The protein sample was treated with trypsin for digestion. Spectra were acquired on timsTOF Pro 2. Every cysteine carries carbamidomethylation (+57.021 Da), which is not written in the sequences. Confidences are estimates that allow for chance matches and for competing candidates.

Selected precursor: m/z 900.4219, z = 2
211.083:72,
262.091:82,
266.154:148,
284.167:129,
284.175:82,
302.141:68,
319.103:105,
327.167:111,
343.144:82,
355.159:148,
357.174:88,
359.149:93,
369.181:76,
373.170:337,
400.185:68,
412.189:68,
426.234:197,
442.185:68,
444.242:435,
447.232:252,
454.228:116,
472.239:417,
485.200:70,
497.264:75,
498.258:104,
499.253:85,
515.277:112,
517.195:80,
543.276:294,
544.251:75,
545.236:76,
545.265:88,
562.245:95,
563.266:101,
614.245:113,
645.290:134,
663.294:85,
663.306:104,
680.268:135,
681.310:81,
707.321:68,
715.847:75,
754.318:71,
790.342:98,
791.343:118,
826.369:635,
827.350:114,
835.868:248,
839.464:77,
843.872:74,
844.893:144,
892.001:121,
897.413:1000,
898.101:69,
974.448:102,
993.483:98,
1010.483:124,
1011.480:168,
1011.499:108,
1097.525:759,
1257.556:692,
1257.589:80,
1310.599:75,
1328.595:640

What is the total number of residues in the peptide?
Its length is 16 residues.

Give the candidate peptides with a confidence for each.
LGSDVACSLAYTDYHK, 99%

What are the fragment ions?
284.18,y2
447.23,y3
663.31,y5
826.37,y6
897.41,y7
1010.48,y8
1097.53,y9
1257.56,y10
1328.60,y11
843.87,y15++
373.17,b4
472.24,b5
543.28,b6
790.34,b8
974.45,b10
827.35,b15++
544.25,y4-H2O
545.24,y4-NH3
645.29,y5-H2O
1310.60,y11-H2O
355.16,b4-H2O
454.23,b5-H2O
444.24,a5
515.28,a6
319.10,int ACS

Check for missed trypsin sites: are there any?
No, none.

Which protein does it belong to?
2-hydroxyacyl-CoA lyase 2 (Ilvbl, Q8BU33), residues 562 to 577.

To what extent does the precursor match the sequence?
Calculation gives m/z 900.4171, hence an error of +5.4 ppm.